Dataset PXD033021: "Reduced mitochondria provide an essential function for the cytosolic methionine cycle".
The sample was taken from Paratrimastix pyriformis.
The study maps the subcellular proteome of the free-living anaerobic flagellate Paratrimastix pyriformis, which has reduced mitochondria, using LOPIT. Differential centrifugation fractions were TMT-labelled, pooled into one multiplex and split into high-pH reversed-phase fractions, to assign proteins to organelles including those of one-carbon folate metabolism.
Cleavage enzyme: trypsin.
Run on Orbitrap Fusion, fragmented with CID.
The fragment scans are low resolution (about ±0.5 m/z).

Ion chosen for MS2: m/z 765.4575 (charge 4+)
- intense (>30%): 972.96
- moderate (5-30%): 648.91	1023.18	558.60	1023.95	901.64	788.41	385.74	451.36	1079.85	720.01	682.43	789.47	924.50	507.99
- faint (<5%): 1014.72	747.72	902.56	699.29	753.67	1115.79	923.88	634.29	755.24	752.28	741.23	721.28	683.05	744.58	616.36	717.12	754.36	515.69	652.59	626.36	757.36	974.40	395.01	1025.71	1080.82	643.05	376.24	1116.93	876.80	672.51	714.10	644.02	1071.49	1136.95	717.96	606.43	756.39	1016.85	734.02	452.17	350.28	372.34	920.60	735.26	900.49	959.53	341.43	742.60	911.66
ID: [TMT6plex]-LTATTAIITPPK[TMT6plex]PSLQILDLSHNR
Reliability: good
Modifications: a TMT 6/10/11-plex tag on the N-terminus and a TMT 6/10/11-plex tag on K12; Elemental formula: C132[13C]8H238N34[15N]2O39; Calculated monoisotopic mass: 3057.7956 Da; Error: +1.7 ppm; Matched intensity: 53%; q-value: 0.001; Source protein: Uncharacterized protein (PAPYR_4990, A0ABQ8UPC3); Protein's organism: Paratrimastix pyriformis; Precursor neutral mass: 3057.801 Da; Residues whose order the peaks leave open: L1-T4, T5-A6, P10-D19, L20-R24
Peaks accounted for: 451.36 b7^2, 558.60 b9^2, 616.36 b4, 626.36 y5, 788.41 b6, 789.47 b6 13C, 901.64 b7, 902.56 b7 13C, 972.96 y15^2, 1014.72 b8, 1023.18 y16^2, 1079.85 y17^2, 1115.79 b9, 1116.93 b9 13C